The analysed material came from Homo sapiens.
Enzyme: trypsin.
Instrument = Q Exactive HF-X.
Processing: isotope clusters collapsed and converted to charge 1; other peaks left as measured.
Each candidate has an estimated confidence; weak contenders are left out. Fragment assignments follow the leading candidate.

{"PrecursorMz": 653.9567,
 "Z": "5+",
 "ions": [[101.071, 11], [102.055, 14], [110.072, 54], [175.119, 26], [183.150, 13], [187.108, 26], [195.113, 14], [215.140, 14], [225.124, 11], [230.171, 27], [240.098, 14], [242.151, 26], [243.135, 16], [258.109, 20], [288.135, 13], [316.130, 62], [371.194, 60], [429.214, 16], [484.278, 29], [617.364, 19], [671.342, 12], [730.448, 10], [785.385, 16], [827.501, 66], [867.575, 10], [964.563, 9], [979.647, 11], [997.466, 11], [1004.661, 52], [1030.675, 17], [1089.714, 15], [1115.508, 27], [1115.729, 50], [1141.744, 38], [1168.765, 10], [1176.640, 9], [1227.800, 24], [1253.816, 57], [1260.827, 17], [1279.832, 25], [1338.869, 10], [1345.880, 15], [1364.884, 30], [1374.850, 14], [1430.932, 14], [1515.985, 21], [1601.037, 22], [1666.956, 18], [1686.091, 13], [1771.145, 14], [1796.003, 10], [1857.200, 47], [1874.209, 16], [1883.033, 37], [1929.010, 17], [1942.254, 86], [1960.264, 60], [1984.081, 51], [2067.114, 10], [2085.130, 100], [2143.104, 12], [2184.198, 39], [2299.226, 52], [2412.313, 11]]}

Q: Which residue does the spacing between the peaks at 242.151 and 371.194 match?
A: The two peaks differ by 129.043; this matches glutamate (E), residue mass 129.043.

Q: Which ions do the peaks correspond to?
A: 101.071 is imm. Q, 102.055 is imm. E, 175.119 is y1, 225.124 is b2-NH3, 230.171 is cleaved tag, 242.151 is b2, 371.194 is b3, 484.278 is b4, 1374.850 is y7, 1666.956 is y9, 1796.003 is y10, 1883.033 is y11, 1984.081 is y12, 2067.114 is y13-H2O, 2085.130 is y13, 2184.198 is y14, 2299.226 is y15, 2412.313 is y16

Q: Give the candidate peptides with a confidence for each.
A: IQEIIEQLDVTTSEYEK[+229.1629]EK[+229.1629]LNER - confident

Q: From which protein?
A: 60 kDa heat shock protein, mitochondrial (HSPD1, P10809), residues 371 to 393.